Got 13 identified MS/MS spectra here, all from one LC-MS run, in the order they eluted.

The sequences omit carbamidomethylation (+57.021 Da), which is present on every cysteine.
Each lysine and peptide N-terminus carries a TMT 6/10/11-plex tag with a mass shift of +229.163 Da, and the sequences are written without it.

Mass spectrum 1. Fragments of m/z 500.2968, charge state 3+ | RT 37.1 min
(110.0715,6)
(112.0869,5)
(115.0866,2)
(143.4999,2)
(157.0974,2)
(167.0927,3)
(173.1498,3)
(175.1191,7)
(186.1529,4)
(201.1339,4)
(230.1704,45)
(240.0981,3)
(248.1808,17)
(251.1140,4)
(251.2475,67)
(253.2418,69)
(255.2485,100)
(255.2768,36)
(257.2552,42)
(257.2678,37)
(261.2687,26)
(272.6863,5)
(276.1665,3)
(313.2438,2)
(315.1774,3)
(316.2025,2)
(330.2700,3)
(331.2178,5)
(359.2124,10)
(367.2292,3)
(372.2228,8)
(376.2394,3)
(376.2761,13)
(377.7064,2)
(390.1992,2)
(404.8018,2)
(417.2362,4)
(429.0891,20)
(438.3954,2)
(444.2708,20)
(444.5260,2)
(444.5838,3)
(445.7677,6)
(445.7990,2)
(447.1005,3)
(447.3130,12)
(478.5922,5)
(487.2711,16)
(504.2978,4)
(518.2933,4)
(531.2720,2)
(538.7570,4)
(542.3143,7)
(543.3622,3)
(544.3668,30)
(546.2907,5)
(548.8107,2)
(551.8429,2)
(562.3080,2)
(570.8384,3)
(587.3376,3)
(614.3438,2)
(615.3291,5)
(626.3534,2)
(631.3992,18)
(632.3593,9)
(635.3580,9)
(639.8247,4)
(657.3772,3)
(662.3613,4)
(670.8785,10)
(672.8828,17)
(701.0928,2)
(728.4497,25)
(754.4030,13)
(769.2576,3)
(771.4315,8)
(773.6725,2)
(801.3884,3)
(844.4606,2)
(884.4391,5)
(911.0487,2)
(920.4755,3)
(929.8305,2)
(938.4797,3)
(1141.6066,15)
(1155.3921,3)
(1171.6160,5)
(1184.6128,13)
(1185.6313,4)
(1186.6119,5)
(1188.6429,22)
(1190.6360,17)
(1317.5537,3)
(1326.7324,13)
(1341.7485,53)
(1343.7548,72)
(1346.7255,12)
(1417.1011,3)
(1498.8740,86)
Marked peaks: 376.2761 y1 | 447.3130 y2 | 544.3668 y3 | 272.6863 y3++ | 631.3992 y4 | 316.2025 y4++ | 728.4497 y5 | 570.8384 y8++ | 359.2124 b1 | 487.2711 b2 | 615.3291 b3 | 771.4315 b4 | 562.3080 b8++ | 754.4030 b4-NH3 | 377.7064 b4-NH3++ | 331.2178 a1 | 587.3376 a3 | 1498.8740 parent | 112.0869 imm R-NH3 | 230.1704 tag ion
Hits:
* EQQRPSPAK, probability 90%
Modified residues: only the fixed ones
Intensity explained: 26%

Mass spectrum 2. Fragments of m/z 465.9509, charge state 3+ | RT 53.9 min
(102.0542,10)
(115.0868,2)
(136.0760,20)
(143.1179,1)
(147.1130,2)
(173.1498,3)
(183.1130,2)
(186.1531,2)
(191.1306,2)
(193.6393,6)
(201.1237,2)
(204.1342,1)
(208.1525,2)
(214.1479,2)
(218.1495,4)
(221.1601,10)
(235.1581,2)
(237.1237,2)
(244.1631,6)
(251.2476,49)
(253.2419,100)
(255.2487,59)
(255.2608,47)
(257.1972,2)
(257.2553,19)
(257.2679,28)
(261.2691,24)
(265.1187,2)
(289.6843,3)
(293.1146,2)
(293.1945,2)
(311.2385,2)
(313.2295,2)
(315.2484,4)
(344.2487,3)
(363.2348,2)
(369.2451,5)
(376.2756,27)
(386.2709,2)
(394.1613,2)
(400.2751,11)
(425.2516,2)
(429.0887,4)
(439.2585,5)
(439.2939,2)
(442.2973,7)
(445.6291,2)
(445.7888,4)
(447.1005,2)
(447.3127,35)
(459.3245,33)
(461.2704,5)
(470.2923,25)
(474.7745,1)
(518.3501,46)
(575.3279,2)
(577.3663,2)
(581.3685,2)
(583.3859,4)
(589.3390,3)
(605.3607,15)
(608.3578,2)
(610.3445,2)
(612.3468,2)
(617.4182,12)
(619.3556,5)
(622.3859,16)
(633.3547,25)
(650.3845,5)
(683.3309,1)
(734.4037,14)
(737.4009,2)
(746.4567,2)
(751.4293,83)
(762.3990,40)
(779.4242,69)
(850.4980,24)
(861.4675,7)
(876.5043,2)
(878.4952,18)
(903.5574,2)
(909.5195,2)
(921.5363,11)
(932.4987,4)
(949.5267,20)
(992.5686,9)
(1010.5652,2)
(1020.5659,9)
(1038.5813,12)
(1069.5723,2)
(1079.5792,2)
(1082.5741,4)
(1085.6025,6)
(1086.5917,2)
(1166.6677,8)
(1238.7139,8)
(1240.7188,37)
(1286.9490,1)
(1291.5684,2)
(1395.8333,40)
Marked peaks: 376.2756 y1 | 447.3127 y2 | 518.3501 y3 | 617.4182 y4 | 746.4567 y5 | 909.5195 y6 | 1010.5652 y7 | 386.2709 b1 | 193.6393 b1++ | 244.1631 b2++ | 650.3845 b3 | 779.4242 b4 | 878.4952 b5 | 949.5267 b6 | 1020.5659 b7 | 992.5686 y7-H2O | 470.2923 b2-NH3 | 235.1581 b2-H2O++ | 633.3547 b3-NH3 | 762.3990 b4-NH3 | 861.4675 b5-NH3 | 932.4987 b6-NH3 | 459.3245 a2 | 622.3859 a3 | 751.4293 a4 | 850.4980 a5 | 921.5363 a6 | 1395.8333 parent | 394.1613 internal TYE | 102.0542 imm E | 136.0760 imm Y
Hits:
* RTYEVAAK, probability 99%
Modified residues: only the fixed ones
Intensity explained: 51%

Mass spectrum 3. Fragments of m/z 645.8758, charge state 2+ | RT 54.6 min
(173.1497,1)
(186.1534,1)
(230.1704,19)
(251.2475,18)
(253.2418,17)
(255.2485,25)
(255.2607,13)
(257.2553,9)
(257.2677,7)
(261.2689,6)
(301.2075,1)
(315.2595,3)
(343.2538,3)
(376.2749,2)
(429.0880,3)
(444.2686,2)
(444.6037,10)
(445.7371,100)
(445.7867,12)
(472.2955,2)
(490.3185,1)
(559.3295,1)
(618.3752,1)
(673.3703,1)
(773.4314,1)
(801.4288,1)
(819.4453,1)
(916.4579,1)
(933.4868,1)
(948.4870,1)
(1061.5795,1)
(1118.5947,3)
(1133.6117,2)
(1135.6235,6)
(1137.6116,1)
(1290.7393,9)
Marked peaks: 376.2749 y1 | 490.3185 y2 | 618.3752 y3 | 819.4453 y5 | 948.4870 y6 | 343.2538 b1 | 472.2955 b2 | 559.3295 b3 | 673.3703 b4 | 801.4288 b5 | 315.2595 a1 | 773.4314 a5 | 1290.7393 parent | 230.1704 tag ion
Hits:
* LESNQNK, probability 90%
Modified residues: only the fixed ones
Intensity explained: 17%

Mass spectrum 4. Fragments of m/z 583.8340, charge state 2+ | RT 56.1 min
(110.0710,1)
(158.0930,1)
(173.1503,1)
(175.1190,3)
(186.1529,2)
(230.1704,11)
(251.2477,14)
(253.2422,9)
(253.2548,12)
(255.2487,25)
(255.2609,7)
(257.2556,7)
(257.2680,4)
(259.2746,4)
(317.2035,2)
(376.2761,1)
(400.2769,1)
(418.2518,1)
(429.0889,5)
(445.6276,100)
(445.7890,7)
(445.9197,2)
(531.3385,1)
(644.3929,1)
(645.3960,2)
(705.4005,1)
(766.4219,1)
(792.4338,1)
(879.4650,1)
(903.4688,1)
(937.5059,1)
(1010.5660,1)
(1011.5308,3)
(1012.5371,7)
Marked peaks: 175.1190 y1 | 317.2035 b1 | 418.2518 b2 | 531.3385 b3 | 705.4005 b5 | 792.4338 b6 | 879.4650 b7 | 158.0930 y1-NH3 | 230.1704 tag ion
Hits:
* STISSSSIR, probability 90%
Modified residues: only the fixed ones
Intensity explained: 9%

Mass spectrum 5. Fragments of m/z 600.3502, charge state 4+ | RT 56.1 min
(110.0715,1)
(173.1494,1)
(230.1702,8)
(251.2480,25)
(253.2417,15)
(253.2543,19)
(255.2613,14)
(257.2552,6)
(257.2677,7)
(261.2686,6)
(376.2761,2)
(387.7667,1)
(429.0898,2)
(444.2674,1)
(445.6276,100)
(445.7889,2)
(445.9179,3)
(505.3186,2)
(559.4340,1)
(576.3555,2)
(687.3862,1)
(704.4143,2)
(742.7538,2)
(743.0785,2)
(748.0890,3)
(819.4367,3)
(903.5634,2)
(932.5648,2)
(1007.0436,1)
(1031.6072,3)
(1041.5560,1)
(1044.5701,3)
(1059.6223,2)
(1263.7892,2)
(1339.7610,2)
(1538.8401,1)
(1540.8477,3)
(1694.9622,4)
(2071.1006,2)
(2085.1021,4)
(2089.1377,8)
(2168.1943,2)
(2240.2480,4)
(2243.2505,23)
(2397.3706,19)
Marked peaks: 376.2761 y1 | 505.3186 y2 | 576.3555 y3 | 704.4143 y4 | 819.4367 y5 | 1339.7610 y7 | 1059.6223 b5 | 1694.9622 b8 | 687.3862 y4-NH3 | 559.4340 a1 | 230.1702 tag ion
Hits:
* KQSEQYKDQAEK, probability 90%
Modified residues: only the fixed ones
Intensity explained: 9%

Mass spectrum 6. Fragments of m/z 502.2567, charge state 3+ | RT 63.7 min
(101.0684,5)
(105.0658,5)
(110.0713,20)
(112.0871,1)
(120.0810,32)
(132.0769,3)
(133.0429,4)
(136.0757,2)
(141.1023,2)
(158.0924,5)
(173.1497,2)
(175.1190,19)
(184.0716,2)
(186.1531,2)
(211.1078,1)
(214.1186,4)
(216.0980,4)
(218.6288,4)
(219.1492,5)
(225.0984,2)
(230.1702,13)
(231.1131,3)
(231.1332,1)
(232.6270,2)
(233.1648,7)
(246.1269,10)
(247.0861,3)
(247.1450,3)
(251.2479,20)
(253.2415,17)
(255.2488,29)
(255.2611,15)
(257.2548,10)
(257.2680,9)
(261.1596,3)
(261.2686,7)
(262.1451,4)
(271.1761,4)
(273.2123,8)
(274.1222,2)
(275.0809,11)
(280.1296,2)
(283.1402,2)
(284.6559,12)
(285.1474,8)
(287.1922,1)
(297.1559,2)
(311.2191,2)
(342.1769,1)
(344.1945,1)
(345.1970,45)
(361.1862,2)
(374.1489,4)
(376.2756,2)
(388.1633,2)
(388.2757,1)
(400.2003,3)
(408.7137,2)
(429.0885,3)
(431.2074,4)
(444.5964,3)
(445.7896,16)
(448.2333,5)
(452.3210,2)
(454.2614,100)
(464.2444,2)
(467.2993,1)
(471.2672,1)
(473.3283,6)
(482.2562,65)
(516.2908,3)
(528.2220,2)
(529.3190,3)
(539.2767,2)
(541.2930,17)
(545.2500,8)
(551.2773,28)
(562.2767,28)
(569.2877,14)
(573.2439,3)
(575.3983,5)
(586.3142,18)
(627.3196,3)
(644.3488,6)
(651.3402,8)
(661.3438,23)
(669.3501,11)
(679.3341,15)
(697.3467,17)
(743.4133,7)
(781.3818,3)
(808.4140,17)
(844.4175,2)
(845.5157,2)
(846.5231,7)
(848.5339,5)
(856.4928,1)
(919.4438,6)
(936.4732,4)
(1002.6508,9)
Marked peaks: 175.1190 y1 | 448.2333 y3 | 562.2767 y4 | 661.3438 y5 | 808.4140 y6 | 936.4732 y7 | 345.1970 b1 | 482.2562 b2 | 569.2877 b3 | 285.1474 b3++ | 697.3467 b4 | 844.4175 b5 | 158.0924 y1-NH3 | 271.1761 y2-NH3 | 431.2074 y3-NH3 | 545.2500 y4-NH3 | 919.4438 y7-NH3 | 464.2444 b2-H2O | 232.6270 b2-H2O++ | 551.2773 b3-H2O | 679.3341 b4-H2O | 454.2614 a2 | 541.2930 a3 | 669.3501 a4 | 214.1186 internal VN | 216.0980 internal SQ | 219.1492 internal FV-CO | 225.0984 internal HS | 246.1269 internal CI-CO | 247.0861 internal NC-CO | 247.1450 internal FV | 274.1222 internal CI | 275.0809 internal NC | 361.1862 internal FVN | 374.1489 internal VNC | 388.1633 internal NCI | 110.0713 imm H | 112.0871 imm R-NH3 | 120.0810 imm F | 133.0429 imm C(cam) | 230.1702 tag ion
Hits:
* DHSQFVNCIR, probability 99%
Modified residues: only the fixed ones
Intensity explained: 65%

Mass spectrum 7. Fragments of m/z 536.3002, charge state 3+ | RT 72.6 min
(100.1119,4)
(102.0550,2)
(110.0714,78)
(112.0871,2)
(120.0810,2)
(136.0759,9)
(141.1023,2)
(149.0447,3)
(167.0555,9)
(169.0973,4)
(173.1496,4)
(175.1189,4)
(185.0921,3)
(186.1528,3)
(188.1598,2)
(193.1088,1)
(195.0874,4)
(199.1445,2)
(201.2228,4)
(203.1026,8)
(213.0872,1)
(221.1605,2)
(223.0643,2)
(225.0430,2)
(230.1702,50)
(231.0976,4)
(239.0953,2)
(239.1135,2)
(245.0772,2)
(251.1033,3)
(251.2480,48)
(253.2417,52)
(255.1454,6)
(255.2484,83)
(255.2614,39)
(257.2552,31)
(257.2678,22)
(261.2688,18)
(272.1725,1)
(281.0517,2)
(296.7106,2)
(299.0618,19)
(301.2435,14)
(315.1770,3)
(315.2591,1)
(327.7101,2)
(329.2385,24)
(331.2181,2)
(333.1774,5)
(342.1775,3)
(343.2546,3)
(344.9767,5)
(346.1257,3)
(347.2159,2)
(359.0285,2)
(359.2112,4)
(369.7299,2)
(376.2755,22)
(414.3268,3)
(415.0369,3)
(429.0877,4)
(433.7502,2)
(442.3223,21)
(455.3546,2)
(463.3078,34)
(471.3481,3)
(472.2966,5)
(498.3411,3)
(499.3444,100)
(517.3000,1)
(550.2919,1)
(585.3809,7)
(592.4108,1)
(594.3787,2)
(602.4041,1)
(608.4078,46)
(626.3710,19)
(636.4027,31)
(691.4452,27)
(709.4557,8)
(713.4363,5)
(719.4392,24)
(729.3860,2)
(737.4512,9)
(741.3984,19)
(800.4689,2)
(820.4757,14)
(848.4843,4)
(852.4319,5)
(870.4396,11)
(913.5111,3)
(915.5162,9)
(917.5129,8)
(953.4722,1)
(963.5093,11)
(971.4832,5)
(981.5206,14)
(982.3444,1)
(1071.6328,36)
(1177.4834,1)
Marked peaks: 376.2755 y1 | 463.3078 y2 | 626.3710 y3 | 741.3984 y4 | 870.4396 y5 | 971.4832 y6 | 329.2385 b1 | 442.3223 b2 | 499.3444 b3 | 636.4027 b4 | 737.4512 b5 | 433.7502 b6++ | 981.5206 b7 | 852.4319 y5-H2O | 953.4722 y6-H2O | 719.4392 b5-H2O | 848.4843 b6-H2O | 963.5093 b7-H2O | 301.2435 a1 | 414.3268 a2 | 471.3481 a3 | 608.4078 a4 | 709.4557 a5 | 195.0874 internal GH | 203.1026 internal TE-CO | 213.0872 internal TE-H2O | 231.0976 internal TE | 239.1135 internal HT | 245.0772 internal ED | 251.1033 internal YS | 346.1257 internal TED | 102.0550 imm E | 110.0714 imm H | 136.0759 imm Y | 230.1702 tag ion
Hits:
* VLGHTEDYSK, probability 99%
Modified residues: only the fixed ones
Intensity explained: 52%

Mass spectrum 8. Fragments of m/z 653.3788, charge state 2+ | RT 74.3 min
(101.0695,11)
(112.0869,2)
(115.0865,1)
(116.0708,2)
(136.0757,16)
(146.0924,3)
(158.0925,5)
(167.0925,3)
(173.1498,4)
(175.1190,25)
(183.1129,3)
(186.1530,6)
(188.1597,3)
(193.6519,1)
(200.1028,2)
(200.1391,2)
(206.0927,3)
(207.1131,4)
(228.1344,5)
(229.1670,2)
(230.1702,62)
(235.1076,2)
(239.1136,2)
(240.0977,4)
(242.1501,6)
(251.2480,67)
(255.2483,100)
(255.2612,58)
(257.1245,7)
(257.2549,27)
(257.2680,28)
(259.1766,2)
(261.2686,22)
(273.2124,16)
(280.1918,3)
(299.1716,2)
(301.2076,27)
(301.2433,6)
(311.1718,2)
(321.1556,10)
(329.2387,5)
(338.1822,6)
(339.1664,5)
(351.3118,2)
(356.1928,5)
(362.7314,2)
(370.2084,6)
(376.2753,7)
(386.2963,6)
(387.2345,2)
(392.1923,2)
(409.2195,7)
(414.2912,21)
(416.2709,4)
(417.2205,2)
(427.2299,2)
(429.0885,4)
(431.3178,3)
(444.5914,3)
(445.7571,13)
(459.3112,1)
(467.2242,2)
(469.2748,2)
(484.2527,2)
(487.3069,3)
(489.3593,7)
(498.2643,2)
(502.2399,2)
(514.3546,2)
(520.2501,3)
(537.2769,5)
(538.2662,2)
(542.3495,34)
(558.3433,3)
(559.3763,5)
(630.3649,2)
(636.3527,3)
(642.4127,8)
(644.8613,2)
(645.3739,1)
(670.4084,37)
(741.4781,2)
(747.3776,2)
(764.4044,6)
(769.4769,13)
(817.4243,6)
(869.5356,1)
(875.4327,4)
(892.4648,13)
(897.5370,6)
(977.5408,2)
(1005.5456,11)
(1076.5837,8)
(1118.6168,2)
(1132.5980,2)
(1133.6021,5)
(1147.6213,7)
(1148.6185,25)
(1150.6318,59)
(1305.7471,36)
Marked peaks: 175.1190 y1 | 338.1822 y2 | 409.2195 y3 | 537.2769 y4 | 636.3527 y5 | 764.4044 y6 | 892.4648 y7 | 1005.5456 y8 | 301.2076 b1 | 414.2912 b2 | 542.3495 b3 | 670.4084 b4 | 769.4769 b5 | 897.5370 b6 | 158.0925 y1-NH3 | 321.1556 y2-NH3 | 392.1923 y3-NH3 | 520.2501 y4-NH3 | 747.3776 y6-NH3 | 875.4327 y7-NH3 | 273.2124 a1 | 386.2963 a2 | 514.3546 a3 | 642.4127 a4 | 741.4781 a5 | 869.5356 a6 | 644.8613 parent-NH3++ | 1305.7471 parent | 299.1716 internal VQA | 356.1928 internal QQV | 370.2084 internal IQQ | 427.2299 internal QVQA | 469.2748 internal IQQV | 484.2527 internal QQVQ | 101.0695 imm Q | 112.0869 imm R-NH3 | 136.0757 imm Y | 230.1702 tag ion
Hits:
* AIQQVQAYR, probability 99%
Modified residues: only the fixed ones
Intensity explained: 42%

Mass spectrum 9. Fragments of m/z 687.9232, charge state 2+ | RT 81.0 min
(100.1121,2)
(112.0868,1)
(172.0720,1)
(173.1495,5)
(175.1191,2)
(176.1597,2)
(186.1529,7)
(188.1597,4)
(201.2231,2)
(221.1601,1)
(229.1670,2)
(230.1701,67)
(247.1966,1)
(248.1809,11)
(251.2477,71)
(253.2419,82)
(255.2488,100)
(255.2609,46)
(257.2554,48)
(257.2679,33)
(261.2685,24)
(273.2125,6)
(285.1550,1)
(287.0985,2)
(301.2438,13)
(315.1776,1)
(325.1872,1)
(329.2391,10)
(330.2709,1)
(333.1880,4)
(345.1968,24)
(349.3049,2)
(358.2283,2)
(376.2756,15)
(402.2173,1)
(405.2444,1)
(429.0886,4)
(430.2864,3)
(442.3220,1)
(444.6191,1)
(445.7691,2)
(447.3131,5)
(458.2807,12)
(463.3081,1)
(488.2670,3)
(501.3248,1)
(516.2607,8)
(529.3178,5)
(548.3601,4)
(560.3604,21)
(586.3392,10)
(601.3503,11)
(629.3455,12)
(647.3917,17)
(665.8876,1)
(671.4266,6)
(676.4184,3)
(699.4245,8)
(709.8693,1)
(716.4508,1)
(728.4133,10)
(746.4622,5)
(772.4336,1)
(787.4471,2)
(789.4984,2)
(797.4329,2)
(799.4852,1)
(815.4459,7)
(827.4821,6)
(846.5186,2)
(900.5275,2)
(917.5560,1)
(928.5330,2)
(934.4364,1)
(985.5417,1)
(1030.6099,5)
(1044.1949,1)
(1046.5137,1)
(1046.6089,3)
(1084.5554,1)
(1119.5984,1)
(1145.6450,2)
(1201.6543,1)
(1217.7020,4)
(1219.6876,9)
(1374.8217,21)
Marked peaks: 376.2756 y1 | 447.3131 y2 | 548.3601 y3 | 676.4184 y4 | 789.4984 y5 | 846.5186 y6 | 917.5560 y7 | 1046.6089 y8 | 329.2391 b1 | 458.2807 b2 | 529.3178 b3 | 586.3392 b4 | 699.4245 b5 | 827.4821 b6 | 928.5330 b7 | 900.5275 y7-NH3 | 301.2438 a1 | 430.2864 a2 | 501.3248 a3 | 671.4266 a5 | 799.4852 a6 | 230.1701 tag ion
Hits:
* VEAGLQTAK, probability 90%
Modified residues: only the fixed ones
Intensity explained: 22%

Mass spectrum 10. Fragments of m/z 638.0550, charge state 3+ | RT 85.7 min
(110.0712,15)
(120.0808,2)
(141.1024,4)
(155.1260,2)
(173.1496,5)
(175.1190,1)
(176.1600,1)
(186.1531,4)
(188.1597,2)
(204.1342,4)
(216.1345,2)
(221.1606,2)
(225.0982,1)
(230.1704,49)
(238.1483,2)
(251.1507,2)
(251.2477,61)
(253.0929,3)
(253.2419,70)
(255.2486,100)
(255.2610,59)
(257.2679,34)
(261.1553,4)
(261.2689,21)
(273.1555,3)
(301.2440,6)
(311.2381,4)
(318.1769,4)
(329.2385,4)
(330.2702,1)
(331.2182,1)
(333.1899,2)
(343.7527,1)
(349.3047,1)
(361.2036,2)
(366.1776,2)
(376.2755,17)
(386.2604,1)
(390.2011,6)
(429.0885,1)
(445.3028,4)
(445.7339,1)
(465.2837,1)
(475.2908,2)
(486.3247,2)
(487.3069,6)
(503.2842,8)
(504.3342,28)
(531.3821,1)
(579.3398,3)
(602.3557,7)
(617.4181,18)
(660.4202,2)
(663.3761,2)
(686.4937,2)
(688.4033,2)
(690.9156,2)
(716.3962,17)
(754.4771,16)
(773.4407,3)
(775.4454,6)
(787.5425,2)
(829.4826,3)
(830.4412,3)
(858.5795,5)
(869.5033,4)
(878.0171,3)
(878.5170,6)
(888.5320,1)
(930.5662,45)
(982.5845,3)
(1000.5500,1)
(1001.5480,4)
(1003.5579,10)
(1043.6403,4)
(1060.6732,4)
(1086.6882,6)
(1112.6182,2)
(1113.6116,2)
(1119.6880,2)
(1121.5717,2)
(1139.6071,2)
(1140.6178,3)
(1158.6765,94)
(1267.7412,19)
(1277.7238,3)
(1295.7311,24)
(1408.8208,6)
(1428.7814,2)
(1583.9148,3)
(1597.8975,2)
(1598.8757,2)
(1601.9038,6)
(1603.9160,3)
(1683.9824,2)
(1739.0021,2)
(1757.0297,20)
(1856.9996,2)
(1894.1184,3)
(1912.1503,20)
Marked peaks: 376.2755 y1 | 504.3342 y2 | 617.4181 y3 | 754.4771 y4 | 869.5033 y5 | 982.5845 y6 | 1583.9148 y9 | 329.2385 b1 | 686.4937 b2 | 343.7527 b2++ | 930.5662 b4 | 1043.6403 b5 | 1158.6765 b6 | 1295.7311 b7 | 1408.8208 b8 | 486.3247 y2-H2O | 487.3069 y2-NH3 | 1277.7238 b7-H2O | 301.2440 a1 | 787.5425 a3 | 1267.7412 a7 | 1912.1503 parent | 366.1776 internal LDH | 110.0712 imm H | 230.1704 tag ion
Hits:
* VKEDLDHLQK, probability 99%
Modified residues: only the fixed ones
Intensity explained: 41%

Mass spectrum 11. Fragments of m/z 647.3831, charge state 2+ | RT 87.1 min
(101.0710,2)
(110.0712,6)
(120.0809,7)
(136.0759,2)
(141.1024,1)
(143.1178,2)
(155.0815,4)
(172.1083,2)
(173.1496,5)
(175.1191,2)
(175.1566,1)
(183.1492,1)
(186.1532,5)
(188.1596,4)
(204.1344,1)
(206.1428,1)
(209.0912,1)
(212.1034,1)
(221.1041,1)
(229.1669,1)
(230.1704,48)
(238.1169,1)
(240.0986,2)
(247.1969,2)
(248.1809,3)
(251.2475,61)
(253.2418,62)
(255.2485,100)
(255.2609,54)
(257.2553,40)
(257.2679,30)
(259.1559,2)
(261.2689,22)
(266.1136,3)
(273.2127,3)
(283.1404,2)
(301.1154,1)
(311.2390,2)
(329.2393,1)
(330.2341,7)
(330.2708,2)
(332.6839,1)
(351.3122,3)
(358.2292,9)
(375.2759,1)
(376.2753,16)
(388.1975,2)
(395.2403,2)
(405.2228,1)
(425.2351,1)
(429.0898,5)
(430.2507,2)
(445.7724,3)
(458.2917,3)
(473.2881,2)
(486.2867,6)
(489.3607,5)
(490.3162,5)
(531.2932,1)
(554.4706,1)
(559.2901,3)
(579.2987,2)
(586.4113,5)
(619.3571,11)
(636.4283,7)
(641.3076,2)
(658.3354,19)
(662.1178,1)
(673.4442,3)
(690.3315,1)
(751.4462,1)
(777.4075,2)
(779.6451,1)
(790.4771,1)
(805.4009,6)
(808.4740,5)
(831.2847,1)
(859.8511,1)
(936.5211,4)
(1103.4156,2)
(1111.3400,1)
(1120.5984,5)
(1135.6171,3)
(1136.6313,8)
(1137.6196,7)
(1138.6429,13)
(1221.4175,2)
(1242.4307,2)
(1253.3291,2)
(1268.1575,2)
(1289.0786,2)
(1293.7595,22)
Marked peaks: 376.2753 y1 | 489.3607 y2 | 636.4283 y3 | 751.4462 y4 | 808.4740 y5 | 936.5211 y6 | 358.2292 b1 | 486.2867 b2 | 658.3354 b4 | 805.4009 b5 | 641.3076 b4-NH3 | 330.2341 a1 | 458.2917 a2 | 777.4075 a5 | 1293.7595 parent | 101.0710 imm Q | 120.0809 imm F | 230.1704 tag ion
Hits:
* QQGDFLK, probability 90%
Modified residues: only the fixed ones
Intensity explained: 24%

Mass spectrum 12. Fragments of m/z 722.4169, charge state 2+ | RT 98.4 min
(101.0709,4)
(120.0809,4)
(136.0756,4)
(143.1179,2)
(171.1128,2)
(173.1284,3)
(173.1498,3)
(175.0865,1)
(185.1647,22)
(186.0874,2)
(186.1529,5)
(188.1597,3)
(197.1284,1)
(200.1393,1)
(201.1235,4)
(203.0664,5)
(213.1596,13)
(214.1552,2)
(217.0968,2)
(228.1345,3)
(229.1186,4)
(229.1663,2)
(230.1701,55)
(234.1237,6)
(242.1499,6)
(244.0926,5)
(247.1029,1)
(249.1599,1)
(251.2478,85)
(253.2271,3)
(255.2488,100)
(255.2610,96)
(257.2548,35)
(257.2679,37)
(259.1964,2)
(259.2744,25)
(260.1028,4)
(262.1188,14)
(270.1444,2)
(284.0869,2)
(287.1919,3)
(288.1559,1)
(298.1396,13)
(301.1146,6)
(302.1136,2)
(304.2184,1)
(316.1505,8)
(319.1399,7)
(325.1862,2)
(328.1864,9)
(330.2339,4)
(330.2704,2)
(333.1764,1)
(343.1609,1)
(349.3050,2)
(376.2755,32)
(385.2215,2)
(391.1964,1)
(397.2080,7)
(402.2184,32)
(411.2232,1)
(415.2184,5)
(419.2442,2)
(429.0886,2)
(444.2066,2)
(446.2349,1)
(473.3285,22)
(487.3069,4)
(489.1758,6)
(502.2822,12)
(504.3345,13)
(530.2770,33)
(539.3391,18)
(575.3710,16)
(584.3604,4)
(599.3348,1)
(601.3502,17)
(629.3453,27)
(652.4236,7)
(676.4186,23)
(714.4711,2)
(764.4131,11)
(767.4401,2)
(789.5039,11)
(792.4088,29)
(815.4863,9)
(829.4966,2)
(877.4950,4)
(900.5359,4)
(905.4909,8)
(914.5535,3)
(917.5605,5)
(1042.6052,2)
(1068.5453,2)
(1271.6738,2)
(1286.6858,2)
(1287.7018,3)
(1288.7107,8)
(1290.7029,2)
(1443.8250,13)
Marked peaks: 376.2755 y1 | 539.3391 y2 | 652.4236 y3 | 815.4863 y4 | 914.5535 y5 | 1042.6052 y6 | 287.1919 b1 | 402.2184 b2 | 530.2770 b3 | 629.3453 b4 | 792.4088 b5 | 905.4909 b6 | 259.1964 a1 | 502.2822 a3 | 601.3502 a4 | 764.4131 a5 | 877.4950 a6 | 1443.8250 parent | 343.1609 internal DQV | 391.1964 internal QVY | 101.0709 imm Q | 136.0756 imm Y | 230.1701 tag ion
Hits:
* GDQVYIYK, probability 99%
Modified residues: only the fixed ones
Intensity explained: 31%

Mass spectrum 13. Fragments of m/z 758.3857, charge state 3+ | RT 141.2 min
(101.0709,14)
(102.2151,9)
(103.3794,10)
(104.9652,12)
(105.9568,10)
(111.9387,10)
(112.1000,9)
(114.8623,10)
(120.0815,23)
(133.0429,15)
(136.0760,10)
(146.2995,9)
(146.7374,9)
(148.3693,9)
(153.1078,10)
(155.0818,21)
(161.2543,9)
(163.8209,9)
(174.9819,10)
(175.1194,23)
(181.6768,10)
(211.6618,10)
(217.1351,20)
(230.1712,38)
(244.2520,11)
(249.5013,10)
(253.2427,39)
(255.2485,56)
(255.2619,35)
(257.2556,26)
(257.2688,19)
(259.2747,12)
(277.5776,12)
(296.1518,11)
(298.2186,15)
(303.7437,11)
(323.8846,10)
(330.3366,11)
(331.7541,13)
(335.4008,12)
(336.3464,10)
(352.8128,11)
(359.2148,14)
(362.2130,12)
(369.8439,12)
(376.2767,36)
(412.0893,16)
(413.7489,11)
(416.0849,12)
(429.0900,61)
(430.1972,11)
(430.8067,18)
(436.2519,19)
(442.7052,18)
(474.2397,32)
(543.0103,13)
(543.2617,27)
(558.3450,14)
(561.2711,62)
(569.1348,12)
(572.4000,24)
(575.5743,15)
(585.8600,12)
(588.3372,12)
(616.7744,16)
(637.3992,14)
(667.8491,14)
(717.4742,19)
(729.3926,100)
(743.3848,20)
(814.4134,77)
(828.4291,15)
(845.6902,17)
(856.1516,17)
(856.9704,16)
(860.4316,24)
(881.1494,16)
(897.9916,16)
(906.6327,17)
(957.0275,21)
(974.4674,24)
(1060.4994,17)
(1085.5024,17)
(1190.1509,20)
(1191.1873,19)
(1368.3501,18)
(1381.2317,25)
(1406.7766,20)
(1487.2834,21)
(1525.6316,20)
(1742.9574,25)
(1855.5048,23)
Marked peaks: 175.1194 y1 | 729.3926 y6 | 860.4316 y7 | 974.4674 y8 | 359.2148 b1 | 474.2397 b2 | 561.2711 b3 | 814.4134 b6 | 1085.5024 y9-NH3 | 543.2617 b3-H2O | 101.0709 imm Q | 120.0815 imm F | 230.1712 tag ion
Hits:
* EDSPVGPFLQNMPSEQIR, probability 90%
Modified residues: only the fixed ones
Intensity explained: 27%

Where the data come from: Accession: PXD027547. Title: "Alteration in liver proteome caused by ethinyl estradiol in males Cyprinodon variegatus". Derived from Cyprinodon variegatus. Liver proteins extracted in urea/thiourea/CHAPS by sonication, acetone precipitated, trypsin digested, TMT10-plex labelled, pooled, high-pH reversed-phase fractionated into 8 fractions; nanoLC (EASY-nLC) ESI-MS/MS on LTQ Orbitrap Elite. Digest: trypsin. Instrument for these spectra: LTQ Orbitrap Elite.